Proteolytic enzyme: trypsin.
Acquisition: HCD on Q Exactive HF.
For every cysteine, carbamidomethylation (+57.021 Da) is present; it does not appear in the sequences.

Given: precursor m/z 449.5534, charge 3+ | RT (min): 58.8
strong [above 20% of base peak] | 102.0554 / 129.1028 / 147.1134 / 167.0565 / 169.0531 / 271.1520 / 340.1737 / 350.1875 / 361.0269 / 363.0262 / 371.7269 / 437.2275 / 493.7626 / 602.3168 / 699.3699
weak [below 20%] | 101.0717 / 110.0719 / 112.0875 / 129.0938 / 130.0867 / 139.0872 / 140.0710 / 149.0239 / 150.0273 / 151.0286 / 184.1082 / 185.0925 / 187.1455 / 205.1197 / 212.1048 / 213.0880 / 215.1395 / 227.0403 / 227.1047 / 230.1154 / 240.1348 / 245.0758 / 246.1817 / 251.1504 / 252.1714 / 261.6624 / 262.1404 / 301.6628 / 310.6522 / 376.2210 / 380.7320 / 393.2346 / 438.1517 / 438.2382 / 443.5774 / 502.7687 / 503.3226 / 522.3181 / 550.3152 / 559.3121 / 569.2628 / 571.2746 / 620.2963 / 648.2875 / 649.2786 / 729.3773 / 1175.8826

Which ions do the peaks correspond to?
ion	m/z
y1 +K	147.1134
y3 +TQ	376.2210
y5 +PE	602.3168
y5 2+	301.6628
y6 +P	699.3699
y6 2+	350.1875
b2 +RN	271.1520
b3 +S[Phospho]	438.1517
b5 +PL	648.2875
y1-H2O	129.1028
y1-NH3	130.0867
b3-H3PO4	340.1737
b4-H3PO4	437.2275
b5-H3PO4	550.3152
a5	620.2963
imm Q	101.0717
imm E	102.0554
imm R-NH3	112.0875

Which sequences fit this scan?
RNS[Phospho]PLPPETQK - very high

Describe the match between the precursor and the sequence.
Theory gives m/z 449.5537; the error is then -0.6 ppm.

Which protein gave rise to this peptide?
Protein CLASP-3 (cls-3, Q03609), residues 382 to 392.